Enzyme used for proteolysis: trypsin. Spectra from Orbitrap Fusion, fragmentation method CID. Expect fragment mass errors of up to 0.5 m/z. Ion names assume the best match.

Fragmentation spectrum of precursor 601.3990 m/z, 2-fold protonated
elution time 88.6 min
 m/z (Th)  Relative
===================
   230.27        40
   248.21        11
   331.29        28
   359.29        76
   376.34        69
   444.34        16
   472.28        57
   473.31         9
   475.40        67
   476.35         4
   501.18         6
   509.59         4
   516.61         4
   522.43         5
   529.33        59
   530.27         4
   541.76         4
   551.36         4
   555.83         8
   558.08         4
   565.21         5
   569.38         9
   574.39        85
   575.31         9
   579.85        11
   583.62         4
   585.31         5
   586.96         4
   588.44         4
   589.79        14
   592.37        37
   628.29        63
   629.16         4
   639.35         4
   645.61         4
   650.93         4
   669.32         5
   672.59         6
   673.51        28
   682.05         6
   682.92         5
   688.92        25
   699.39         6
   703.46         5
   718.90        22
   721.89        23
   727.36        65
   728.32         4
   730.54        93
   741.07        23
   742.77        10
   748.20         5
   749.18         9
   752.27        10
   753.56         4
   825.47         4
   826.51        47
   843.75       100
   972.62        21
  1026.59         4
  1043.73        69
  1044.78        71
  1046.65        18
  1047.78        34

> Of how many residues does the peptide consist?
7 residues in total.

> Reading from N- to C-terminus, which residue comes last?
K, lysine.

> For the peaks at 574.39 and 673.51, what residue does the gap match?
The residue mass of valine (V) is 99.07, which matches the gap of 99.12.

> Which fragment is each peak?
* 376.34 = y1
* 475.40 = y2
* 574.39 = y3
* 673.51 = y4
* 730.54 = y5
* 843.75 = y6
* 359.29 = b1
* 472.28 = b2
* 529.33 = b3
* 628.29 = b4
* 727.36 = b5
* 826.51 = b6
* 331.29 = a1
* 444.34 = a2
* 592.37 = precursor-18(2+)
* 473.31 = b2 13C
* 476.35 = y2 13C
* 530.27 = b3 13C
* 575.31 = y3 13C
* 629.16 = b4 13C
* 728.32 = b5 13C

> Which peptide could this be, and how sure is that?
[+229.1629]-ELGVVVK[+229.1629] (confidence 0.99)

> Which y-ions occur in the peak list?
y1, y2, y3, y4, y5 and y6.

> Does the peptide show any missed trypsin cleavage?
No missed sites.

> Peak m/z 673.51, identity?
At m/z 673.51: y4, corresponding to the last 4 residues (VVVK), charge 1+.